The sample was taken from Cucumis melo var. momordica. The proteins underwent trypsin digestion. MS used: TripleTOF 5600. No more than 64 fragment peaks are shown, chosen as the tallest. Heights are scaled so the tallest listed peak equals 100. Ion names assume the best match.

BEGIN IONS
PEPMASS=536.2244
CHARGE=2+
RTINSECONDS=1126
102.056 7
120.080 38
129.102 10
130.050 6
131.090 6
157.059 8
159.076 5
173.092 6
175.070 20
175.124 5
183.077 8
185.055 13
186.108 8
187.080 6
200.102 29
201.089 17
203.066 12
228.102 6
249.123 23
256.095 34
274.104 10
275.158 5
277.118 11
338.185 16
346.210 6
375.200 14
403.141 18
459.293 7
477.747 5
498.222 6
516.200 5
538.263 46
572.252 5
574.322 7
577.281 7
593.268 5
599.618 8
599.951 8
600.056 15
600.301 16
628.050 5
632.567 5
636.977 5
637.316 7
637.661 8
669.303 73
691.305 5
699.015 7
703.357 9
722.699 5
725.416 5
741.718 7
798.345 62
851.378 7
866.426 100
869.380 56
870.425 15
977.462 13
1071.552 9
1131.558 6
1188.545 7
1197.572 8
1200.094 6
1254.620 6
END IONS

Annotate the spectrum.
y3 375.20
y4 538.26
y5 669.30
y6 798.35
y7 869.38
b2 203.07
b3 274.10
y7-H2O 851.38
b2-H2O 185.06
b3-H2O 256.10
a2 175.07
immonium E 102.06

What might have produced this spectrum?
DSAEMYAER
Chance of being right: 0.99
Other possibilities: none

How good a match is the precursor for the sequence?
The deviation from the calculated m/z of 536.2242 is +0.3 ppm.